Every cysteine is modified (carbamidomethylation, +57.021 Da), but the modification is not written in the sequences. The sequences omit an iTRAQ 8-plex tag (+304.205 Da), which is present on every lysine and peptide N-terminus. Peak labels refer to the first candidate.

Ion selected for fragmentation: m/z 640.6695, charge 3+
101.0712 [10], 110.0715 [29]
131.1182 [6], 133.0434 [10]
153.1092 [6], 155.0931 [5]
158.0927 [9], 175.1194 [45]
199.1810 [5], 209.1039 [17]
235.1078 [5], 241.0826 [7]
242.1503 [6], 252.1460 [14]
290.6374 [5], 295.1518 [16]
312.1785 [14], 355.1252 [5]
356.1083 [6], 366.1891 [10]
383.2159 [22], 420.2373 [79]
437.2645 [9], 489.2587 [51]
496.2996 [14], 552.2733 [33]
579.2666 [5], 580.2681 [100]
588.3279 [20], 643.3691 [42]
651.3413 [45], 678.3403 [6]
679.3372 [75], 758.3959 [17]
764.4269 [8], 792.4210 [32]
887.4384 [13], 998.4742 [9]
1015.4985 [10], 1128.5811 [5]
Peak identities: 101.0712 -> Imm-Q | 110.0715 -> Imm-H | 133.0434 -> Imm-C(cam) | 158.0927 -> y1-NH3 | 175.1194 -> y1 | 209.1039 -> int AH | 242.1503 -> int LQ | 295.1518 -> y2-NH3 | 312.1785 -> y2 | 366.1891 -> y3-NH3 | 383.2159 -> y3 | 420.2373 -> b1 | 496.2996 -> y4 | 552.2733 -> a2 | 580.2681 -> b2 | 643.3691 -> y5 | 651.3413 -> a3 | 679.3372 -> b3 | 758.3959 -> y6 | 764.4269 -> a4 | 792.4210 -> b4 | 887.4384 -> y7 | 998.4742 -> y8-NH3 | 1015.4985 -> y8 | 1128.5811 -> y9
Sequence: DCVLLQEDFLAHR
Assignment confidence: 99%
Modified residues: only the fixed ones
Calculated mass: 1918.9878 Da
Precursor error: -0.6 ppm
Share of listed intensity explained: 81%
Bond coverage: 12 of 12
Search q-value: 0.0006
Neutral mass: 1918.987 Da
Residues whose order the peaks leave open: none

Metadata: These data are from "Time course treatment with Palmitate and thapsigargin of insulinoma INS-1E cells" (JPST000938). Source organism: Rattus rattus. enzyme=trypsin. Instrument = LTQ Orbitrap Velos; fragmentation = HCD.